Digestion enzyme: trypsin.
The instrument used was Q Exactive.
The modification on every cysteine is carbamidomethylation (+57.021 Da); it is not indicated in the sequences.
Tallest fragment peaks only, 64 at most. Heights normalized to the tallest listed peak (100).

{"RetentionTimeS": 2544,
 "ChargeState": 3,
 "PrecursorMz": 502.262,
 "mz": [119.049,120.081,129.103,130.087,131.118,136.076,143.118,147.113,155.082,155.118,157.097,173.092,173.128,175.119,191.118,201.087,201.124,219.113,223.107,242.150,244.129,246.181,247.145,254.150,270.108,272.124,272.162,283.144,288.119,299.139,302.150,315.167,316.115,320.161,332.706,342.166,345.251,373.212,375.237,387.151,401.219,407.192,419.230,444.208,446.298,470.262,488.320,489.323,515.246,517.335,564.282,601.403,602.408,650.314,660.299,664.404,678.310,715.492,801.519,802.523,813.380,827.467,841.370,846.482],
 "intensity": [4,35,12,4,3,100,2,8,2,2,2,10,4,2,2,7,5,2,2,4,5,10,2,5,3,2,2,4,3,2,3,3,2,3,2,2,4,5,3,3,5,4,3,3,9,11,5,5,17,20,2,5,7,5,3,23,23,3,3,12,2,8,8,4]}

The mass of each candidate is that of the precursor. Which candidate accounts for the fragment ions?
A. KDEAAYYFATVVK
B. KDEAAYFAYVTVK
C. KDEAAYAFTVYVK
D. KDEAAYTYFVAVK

Best fit: A
The counts of b and y ions that match are 14 for A, 8 for B, 7 for C and 7 for D.

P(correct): 99%
Identified fragments: 120.081 is immonium F, 129.103 is y1-H2O+, 130.087 is y1-NH3+, 136.076 is immonium Y, 147.113 is y1+, 155.082 is int(AT-H2O), 173.092 is int(AT), 173.128 is y3++, 191.118 is int(FA-CO), 201.124 is int(TV), 219.113 is int(FA), 244.129 is b2+, 246.181 is y2+, 254.150 is int(ATV-H2O), 272.124 is int(EAA), 272.162 is int(ATV), 302.150 is int(FAT-H2O), 316.115 is int(DEA), 320.161 is int(FAT), 332.706 is y6++, 345.251 is y3+, 387.151 is int(DEAA), 419.230 is int(FATV), 444.208 is b4+, 446.298 is y4+, 515.246 is b5+, 517.335 is y5+, 650.314 is a6+, 660.299 is b6-H2O+, 664.404 is y6+, 678.310 is b6+, 813.380 is a7+, 827.467 is y7+, 841.370 is b7+
Probable second peptide in the scan: AESLLIISR, charge 2, m/z 501.30; its peaks: 175.119 is y1+, 201.087 is b2+, 288.119 is b3+, 375.237 is y3+, 488.320 is y4+, 601.403 is y5+, 801.519 is y7+